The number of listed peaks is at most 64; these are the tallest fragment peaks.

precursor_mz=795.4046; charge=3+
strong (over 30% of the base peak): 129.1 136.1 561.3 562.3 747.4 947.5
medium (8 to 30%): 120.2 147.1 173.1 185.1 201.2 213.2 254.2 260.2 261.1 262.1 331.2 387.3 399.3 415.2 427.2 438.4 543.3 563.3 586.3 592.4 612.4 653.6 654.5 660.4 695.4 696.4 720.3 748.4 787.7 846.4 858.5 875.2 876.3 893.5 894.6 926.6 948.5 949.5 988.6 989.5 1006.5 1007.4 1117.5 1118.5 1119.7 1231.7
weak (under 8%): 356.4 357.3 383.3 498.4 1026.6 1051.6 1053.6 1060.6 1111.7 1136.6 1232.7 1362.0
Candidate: QMALNATYIFNGLTVSVPGMEK
ID confidence: high, 99%
Mods: none
Calculated mass: 2383.1916 Da
Precursor mass error: +0.2 ppm
Explained intensity: 59%
Cleavages seen: 13 of 21
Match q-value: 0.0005
Explained peaks:
120.2 → Imm-F
129.1 → y1-H2O
136.1 → Imm-Y
147.1 → y1
260.2 → b2
331.2 → b3
427.2 → b4-NH3
543.3 → y5-H2O
561.3 → y5
562.3 → y5 iso1
612.4 → b6-NH3
660.4 → y6
747.4 → y7
748.4 → y7 iso1
846.4 → y8
893.5 → b8
947.5 → y9
948.5 → y9 iso1
988.6 → b9-H2O
1006.5 → b9
1007.4 → b9 iso1
1060.6 → y10
1117.5 → y11
1118.5 → y11 iso1
1136.6 → b10-NH3
1231.7 → y12
1232.7 → y12 iso1

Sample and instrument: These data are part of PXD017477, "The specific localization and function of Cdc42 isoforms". Sample source (organism): Homo sapiens. Sample conditions: strain: HEK; material: cell lysate; extract: GFP-Trap immunoprecipitation, on-bead trypsin/LysC digest; time: 2 days after transfection. Proteins were digested with trypsin. Data were collected with HCD fragmentation on Orbitrap Fusion. Low-resolution MS/MS; allow 0.5 m/z on fragment masses.